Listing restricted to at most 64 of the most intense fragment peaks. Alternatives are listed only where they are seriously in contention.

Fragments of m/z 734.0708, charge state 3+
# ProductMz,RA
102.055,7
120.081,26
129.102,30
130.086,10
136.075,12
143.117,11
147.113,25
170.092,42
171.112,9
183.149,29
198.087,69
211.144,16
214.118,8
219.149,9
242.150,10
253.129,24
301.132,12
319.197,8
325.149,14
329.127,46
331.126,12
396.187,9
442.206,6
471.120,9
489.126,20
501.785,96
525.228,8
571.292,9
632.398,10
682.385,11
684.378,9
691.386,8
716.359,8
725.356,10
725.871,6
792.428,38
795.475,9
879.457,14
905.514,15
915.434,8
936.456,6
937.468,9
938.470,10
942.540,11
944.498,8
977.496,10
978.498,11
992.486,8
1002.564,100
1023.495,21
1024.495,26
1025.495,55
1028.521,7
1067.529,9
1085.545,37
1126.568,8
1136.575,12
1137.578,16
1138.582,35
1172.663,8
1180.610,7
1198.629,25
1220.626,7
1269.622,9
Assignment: VKDLTEGDGLGLPIC(+57.02)SLIATK - 0.90
Molecular formula: C96H166N24O32S; Calculated monoisotopic mass: 2199.1821 Da; Bond coverage: 9 of 20; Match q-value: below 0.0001; Neutral mass: 2199.191 Da; Stretches of unproven order: V1-G9, S16-I18, A19-T20
Fragment matches:
- 147.11: y1+ +K
- 319.20: y3+ +AT
- 632.40: y6+ +SLI
- 792.43: y7+ +C(+57.02)
- 905.51: y8+ +I
- 1002.56: y9+ +P
- 501.79: y9++
- 1172.66: y11+ +GL
- 915.43: b9+
- 1028.52: b10+ +L
- 1085.55: b11+ +G
- 1198.63: b12+ +L
- 129.10: y1-H2O+
- 130.09: y1-NH3+
- 978.50: y19-NH3++
- 211.14: b2-NH3+
- 1067.53: b11-H2O+
- 1180.61: b12-H2O+
- 571.29: int(PIC(+57.02)SL)
- 684.38: int(PIC(+57.02)SLI)
- 102.06: immonium E

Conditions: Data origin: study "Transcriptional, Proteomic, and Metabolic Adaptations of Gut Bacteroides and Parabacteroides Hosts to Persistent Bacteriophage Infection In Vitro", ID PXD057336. enzyme=trypsin. Fragmentation: HCD; instrument: Orbitrap Exploris 480.